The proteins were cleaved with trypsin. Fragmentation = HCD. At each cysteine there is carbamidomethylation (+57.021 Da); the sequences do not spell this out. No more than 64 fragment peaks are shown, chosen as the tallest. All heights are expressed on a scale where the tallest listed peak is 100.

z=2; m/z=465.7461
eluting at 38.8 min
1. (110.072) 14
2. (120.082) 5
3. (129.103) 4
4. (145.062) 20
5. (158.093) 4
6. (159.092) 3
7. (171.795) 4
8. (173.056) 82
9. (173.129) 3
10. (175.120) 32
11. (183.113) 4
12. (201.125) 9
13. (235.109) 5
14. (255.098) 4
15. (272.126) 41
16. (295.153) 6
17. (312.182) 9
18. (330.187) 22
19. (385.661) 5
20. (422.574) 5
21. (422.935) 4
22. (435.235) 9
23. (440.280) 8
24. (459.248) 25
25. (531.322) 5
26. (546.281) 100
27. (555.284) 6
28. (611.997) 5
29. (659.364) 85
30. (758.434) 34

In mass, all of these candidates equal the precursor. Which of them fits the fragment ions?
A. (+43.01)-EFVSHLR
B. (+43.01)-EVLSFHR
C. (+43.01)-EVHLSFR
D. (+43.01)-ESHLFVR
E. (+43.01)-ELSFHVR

Option B: (+43.01)-EVLSFHR. b and y ions with a match: 3 for A, 9 for B, 6 for C, 3 for D and 3 for E.

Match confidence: 99%
Peak identities: 110.07 imm H, 120.08 imm F, 145.06 a1, 158.09 y1-NH3, 173.06 b1, 173.13 internal LS-CO, 175.12 y1, 183.11 internal LS-H2O, 201.13 internal LS, 235.11 internal SF, 272.13 b2, 295.15 y2-NH3, 312.18 y2, 330.19 y5(2+), 459.25 y3, 546.28 y4, 659.36 y5, 758.43 y6